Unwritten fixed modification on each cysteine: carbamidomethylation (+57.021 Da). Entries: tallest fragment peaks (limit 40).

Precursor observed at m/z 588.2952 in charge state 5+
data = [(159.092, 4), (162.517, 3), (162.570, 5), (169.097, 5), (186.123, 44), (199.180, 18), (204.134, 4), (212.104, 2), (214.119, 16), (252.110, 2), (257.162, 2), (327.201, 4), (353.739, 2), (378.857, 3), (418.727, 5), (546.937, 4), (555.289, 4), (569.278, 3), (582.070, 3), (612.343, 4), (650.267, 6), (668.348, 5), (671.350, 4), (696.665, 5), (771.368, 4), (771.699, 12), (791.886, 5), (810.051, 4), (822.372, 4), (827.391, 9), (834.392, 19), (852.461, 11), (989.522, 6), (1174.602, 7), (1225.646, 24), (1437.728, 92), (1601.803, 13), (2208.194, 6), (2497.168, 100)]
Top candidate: NVIIWGNHSSTQYPDVHHAIVNNHGK
How sure: high, 90%
Could also be: -
Modifications: none
Elemental formula: C130H193N41O38
Theoretical neutral mass: 2936.4430 Da
Precursor mass error: -1.2 ppm
Explained intensity: 48%
Protein: Malate dehydrogenase (LOC113046895, A0A6P6JXP0)
Location: 197-222
Fragment assignments: {"159.092": "Imm-W", "186.123": "a2", "204.134": "y2", "214.119": "b2", "252.110": "internal-NH", "327.201": "b3", "555.289": "y10-NH3++", "569.278": "y5", "668.348": "y6", "771.368": "y21+++", "791.886": "y14-H2O++", "852.461": "y8", "989.522": "y9", "1225.646": "y11", "1437.728": "y13"}

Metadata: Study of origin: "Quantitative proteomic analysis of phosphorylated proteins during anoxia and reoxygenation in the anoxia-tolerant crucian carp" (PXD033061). The sample derives from Carassius carassius. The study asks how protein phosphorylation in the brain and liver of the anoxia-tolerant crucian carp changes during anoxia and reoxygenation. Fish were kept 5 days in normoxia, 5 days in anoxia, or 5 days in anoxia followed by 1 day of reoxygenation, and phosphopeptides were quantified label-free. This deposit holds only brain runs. Sample conditions: material: brain; extract: phosphopeptides (TiO2 enrichment). The peptides come from proteins digested with trypsin. The peptides were measured on Q Exactive.